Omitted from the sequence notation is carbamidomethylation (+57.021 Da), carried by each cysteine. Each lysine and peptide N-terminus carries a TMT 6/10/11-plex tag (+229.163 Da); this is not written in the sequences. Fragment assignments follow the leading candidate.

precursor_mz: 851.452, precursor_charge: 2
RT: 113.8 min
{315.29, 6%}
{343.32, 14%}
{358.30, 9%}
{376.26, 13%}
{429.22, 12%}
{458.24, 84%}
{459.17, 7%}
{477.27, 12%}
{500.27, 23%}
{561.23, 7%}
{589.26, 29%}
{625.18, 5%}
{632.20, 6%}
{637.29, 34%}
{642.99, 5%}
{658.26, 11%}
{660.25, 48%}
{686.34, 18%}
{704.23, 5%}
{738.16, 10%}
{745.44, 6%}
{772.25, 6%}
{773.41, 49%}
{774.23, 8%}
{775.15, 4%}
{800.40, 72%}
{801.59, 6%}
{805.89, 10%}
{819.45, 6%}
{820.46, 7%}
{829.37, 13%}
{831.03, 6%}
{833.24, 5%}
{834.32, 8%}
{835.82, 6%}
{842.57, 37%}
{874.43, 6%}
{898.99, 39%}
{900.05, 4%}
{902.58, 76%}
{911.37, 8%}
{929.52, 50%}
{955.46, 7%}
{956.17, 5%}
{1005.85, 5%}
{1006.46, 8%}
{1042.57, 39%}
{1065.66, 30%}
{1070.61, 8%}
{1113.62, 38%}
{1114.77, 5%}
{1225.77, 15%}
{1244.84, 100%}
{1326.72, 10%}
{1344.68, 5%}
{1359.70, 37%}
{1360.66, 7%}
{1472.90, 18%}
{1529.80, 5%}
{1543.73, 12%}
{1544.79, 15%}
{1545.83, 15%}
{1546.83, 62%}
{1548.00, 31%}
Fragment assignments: y1 = 376.26, y2 = 477.27, y3 = 637.29, y4 = 800.40, y5 = 929.52, y6 = 1042.57, y7 = 1113.62, y8 = 1244.84, y9 = 1359.70, b1 = 343.32, b2 = 458.24, b3 = 589.26, b4 = 660.25, b5 = 773.41, b6 = 902.58, b7 = 1065.66, b8 = 1225.77, b9 = 1326.72, y1-H2O = 358.30, y5-H2O = 911.37, a1 = 315.29, a3 = 561.23, a4 = 632.20, a5 = 745.44, a6 = 874.43, precursor-H2O^2 = 842.57, b2 M+1 = 459.17, b5 M+1 = 774.23, y4 M+1 = 801.59, y7 M+1 = 1114.77, y9 M+1 = 1360.66
Rank 1: LDMALEYCTK (prob. 0.99)
Mods: only the fixed ones
Bonds covered: 9 of 9
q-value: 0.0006
Species: Paratrimastix pyriformis
Observed mass: 1700.889 Da

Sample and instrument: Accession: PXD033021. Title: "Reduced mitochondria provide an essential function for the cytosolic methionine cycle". organism=Paratrimastix pyriformis. Conditions of this sample: material: cells; tmt channels: differential centrifugation subcellular fractions (LOPIT). The proteins were cleaved with trypsin. Mass spectrometer: Orbitrap Fusion. Fragmentation method: CID. Expect fragment mass errors of up to 0.5 m/z.